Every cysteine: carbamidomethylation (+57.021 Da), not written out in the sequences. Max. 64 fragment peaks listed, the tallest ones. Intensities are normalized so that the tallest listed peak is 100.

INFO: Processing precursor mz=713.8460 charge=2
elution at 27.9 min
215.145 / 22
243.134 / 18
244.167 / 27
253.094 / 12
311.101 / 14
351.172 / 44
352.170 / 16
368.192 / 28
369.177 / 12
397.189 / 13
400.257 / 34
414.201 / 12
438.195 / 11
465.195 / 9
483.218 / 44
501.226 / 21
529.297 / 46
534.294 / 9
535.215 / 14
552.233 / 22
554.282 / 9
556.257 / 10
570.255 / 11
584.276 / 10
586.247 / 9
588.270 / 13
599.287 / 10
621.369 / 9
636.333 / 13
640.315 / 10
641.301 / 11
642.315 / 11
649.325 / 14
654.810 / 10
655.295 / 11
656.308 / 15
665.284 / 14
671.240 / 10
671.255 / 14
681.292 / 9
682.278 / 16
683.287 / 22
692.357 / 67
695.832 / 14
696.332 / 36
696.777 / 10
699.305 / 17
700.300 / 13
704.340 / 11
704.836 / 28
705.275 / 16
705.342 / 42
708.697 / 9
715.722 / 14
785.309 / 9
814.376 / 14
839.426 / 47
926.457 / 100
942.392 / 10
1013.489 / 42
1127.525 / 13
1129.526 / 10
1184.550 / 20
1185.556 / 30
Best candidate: ELGNSSFYEGVPK
Match confidence: 0.99
Modified residues: none
Chemical formula: C64H95N15O22
Calculated mass: 1425.6776 Da
Share of listed intensity explained: 49%
Backbone bonds with an ion: 10 of 12
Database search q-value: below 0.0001
Assignments: y2 at 244.167; y4 at 400.257; y5 at 529.297; y6 at 692.357; y7 at 839.426; y8 at 926.457; y9 at 1013.489; y10 at 1127.525; y11 at 1184.550; y12^2 at 649.325; b2 at 243.134; b4 at 414.201; b5 at 501.226; b6 at 588.270; y11-NH3^2 at 584.276; y12-H2O^2 at 640.315; b5-H2O at 483.218; b6-H2O at 570.255; parent-H2O^2 at 704.836; parent-NH3^2 at 705.342

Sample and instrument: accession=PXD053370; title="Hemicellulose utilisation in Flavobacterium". The sample was taken from Flavobacterium sp. F52. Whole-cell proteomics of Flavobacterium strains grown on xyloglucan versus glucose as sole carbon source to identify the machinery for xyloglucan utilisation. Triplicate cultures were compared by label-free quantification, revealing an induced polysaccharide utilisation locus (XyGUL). Experimental condition: strain: DSM2064 (UW101); material: whole cells; medium: minimal A medium with glucose. Proteolysis was carried out with trypsin. The instrument in this experiment was Orbitrap Fusion.